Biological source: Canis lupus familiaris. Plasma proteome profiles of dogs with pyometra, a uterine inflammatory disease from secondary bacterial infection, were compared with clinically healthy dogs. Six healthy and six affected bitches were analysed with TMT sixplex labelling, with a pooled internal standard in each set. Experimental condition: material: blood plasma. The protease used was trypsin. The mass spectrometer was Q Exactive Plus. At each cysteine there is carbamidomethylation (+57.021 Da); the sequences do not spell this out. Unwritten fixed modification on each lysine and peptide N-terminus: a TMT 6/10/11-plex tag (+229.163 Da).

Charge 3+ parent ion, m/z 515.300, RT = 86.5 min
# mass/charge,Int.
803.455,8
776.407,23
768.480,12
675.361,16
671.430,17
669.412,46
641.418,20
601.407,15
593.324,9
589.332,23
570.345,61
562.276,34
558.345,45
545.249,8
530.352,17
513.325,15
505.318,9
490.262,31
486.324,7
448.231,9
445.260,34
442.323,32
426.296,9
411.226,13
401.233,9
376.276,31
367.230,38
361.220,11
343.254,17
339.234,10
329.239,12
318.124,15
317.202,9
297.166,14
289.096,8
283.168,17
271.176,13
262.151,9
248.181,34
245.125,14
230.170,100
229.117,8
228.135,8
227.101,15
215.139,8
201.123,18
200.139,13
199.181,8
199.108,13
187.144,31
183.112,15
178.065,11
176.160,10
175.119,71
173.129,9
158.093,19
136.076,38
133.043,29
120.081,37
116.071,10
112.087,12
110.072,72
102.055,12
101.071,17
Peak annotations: 175.119: y_1 +R, 448.231: y_3 +IC, 562.276: y_4 +N, 675.361: y_5 +I, 776.407: y_6 +T, 513.325: b_3 +PVS, 570.345: b_4 +G, 669.412: b_5 +V, 768.480: b_6 +V, 158.093: y_1-NH3, 318.124: y_2-NH3, 545.249: y_4-NH3, 641.418: a_5, 112.087: immonium R-NH3, 133.043: immonium C(cam), 230.170: whole tag
Putative peptide: PVSGVVTINICR (0.99)
Chemical formula: C64[13C]4H119N18[15N]O19S | Calculated mass: 1542.8755 Da | Intensity explained: 36%